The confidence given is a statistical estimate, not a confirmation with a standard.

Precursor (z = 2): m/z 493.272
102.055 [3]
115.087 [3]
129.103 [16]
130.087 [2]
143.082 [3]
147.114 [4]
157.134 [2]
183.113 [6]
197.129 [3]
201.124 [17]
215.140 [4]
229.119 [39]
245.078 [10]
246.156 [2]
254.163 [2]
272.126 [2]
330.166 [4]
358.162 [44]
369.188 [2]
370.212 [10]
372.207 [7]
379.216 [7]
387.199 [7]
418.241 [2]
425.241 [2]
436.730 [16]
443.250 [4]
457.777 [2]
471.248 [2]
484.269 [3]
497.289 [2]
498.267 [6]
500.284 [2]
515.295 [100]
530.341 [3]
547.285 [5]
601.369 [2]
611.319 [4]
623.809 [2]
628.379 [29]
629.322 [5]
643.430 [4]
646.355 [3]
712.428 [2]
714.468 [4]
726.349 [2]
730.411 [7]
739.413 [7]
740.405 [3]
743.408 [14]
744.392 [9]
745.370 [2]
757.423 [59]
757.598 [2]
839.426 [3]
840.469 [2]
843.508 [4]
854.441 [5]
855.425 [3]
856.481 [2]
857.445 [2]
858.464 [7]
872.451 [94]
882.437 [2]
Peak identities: 147.114 (y1 +K), 418.241 (y3 +RD), 515.295 (y4 +P), 628.379 (y5 +I), 757.423 (y6 +E), 379.216 (y6^2+), 872.451 (y7 +D), 436.730 (y7^2+), 229.119 (b2 +ID), 358.162 (b3 +E), 471.248 (b4 +I), 839.426 (b7 +PRD), 129.103 (y1-H2O), 130.087 (y1-NH3), 497.289 (y4-H2O), 498.267 (y4-NH3), 739.413 (y6-H2O), 370.212 (y6-H2O^2+), 854.441 (y7-H2O), 855.425 (y7-NH3), 201.124 (a2), 330.166 (a3), 443.250 (a4), 484.269 (p-H2O^2+), 245.078 (int(DE)), 254.163 (int(PR)), 369.188 (int(PRD)), 102.055 (immonium E)
What it could be:
1) IDEIPRDK (confidence 99%)
Formula: C42H72N12O15
Bonds covered: 6 of 7
Order taken from the database: R6-D7

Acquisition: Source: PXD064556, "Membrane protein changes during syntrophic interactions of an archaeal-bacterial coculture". The study covers Nitratidesulfovibrio vulgaris str. Hildenborough and Methanococcus maripaludis S2. Proteolysis: trypsin. Tandem mass spectra were obtained on Orbitrap Exploris 480 by means of HCD fragmentation.